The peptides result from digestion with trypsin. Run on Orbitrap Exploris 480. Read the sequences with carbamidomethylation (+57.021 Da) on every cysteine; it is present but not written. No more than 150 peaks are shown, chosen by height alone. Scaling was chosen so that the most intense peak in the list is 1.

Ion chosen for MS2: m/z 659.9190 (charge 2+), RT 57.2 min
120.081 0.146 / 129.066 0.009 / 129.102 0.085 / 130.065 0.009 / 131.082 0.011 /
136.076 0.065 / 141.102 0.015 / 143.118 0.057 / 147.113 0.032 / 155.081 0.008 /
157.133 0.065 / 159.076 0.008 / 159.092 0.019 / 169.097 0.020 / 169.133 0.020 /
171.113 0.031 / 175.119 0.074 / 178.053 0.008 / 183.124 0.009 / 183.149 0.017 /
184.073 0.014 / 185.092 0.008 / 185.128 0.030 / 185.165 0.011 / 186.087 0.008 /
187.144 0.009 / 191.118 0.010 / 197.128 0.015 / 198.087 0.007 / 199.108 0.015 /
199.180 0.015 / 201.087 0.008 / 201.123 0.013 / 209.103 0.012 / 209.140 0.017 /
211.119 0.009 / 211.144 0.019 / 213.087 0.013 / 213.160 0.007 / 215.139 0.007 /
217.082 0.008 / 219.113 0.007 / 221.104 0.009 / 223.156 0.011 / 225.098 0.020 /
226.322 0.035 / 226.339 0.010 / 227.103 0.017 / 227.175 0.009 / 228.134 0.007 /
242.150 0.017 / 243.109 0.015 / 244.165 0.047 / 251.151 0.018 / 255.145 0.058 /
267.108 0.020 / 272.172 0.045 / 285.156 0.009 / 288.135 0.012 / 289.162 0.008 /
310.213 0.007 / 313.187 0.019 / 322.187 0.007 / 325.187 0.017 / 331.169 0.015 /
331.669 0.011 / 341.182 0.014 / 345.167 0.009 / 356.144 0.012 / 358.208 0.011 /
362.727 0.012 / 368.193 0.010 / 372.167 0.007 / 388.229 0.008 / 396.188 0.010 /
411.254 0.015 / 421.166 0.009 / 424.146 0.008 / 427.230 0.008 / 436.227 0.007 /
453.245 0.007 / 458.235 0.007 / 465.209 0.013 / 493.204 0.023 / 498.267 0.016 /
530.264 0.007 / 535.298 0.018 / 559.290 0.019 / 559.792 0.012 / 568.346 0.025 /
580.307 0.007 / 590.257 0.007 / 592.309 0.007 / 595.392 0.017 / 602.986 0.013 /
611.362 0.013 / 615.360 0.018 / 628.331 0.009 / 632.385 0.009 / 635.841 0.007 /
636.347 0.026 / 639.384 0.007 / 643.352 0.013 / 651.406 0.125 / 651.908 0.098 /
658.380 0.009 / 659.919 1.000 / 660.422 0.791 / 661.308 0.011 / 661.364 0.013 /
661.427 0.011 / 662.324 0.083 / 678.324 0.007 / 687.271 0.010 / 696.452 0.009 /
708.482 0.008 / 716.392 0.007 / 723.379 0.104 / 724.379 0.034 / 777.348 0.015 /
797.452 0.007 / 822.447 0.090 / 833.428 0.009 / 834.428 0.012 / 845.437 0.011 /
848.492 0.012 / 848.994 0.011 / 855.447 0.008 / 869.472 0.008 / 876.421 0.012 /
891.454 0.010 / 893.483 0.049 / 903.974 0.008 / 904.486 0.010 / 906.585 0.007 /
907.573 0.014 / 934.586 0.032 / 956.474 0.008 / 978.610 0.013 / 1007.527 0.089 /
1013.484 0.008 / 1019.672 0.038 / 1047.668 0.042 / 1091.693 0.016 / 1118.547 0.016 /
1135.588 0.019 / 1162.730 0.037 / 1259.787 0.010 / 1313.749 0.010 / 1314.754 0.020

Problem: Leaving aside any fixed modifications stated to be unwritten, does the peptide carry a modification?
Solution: No modification to report.

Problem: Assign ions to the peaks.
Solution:
* 175.12 = y(1)
* 211.12 = b(2)-NH3
* 255.15 = y(2)-NH3
* 272.17 = y(2)
* 362.73 = b(7)++
* 411.25 = b(8)++
* 595.39 = y(5)
* 611.36 = b(6)
* 651.41 = parent-NH3++
* 651.91 = parent-NH3++ isotope
* 659.92 = parent++
* 660.42 = parent++ isotope
* 708.48 = y(6)
* 906.59 = a(9)
* 907.57 = y(8)
* 934.59 = b(9)
* 978.61 = y(9)
* 1019.67 = a(10)
* 1047.67 = b(10)
* 1091.69 = y(10)
* 1162.73 = y(11)

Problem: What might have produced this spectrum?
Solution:
1. RALAAQLPLIPR	firm
Looks chimeric with: ALQNAVSTFVNR, 2+, precursor 660.36. Ions: b(2) 185.13, y(2) 289.16, b(3) 313.19, y(3) 388.23, b(4) 427.23, b(5) 498.27, y(4) 535.30, y(5) 636.35, y(6) 723.38, y(7) 822.45, y(8) 893.48, y(9) 1007.53, y(10) 1135.59